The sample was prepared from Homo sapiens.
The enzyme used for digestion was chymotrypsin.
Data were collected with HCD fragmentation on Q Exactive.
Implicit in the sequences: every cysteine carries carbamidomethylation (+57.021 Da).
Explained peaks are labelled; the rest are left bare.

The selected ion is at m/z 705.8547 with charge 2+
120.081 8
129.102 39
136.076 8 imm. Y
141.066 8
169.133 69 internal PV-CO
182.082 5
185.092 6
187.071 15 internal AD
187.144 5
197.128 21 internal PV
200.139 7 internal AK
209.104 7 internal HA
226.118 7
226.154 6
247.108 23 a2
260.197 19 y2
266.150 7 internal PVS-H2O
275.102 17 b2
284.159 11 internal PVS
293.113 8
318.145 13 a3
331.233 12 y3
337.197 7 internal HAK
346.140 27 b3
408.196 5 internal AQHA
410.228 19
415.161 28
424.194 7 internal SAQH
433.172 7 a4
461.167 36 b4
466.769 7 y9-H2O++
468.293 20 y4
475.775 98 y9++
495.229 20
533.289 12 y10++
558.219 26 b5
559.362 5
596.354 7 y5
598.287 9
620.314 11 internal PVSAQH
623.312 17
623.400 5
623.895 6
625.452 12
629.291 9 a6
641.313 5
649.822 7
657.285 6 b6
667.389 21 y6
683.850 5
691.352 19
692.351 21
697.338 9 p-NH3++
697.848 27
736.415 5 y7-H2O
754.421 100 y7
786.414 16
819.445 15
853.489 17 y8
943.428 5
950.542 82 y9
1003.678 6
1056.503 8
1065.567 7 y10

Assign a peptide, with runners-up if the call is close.
[-17.0265]-QYADPVSAQHAKL
Probability correct: 0.99
Could also be: none in contention

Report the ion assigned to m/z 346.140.
At m/z 346.140 the ion is b3, which denotes the first 3 residues (QYA), charge 1+.

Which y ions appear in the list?
y2, y3, y4, y5, y6, y7, y8, y9 and y10.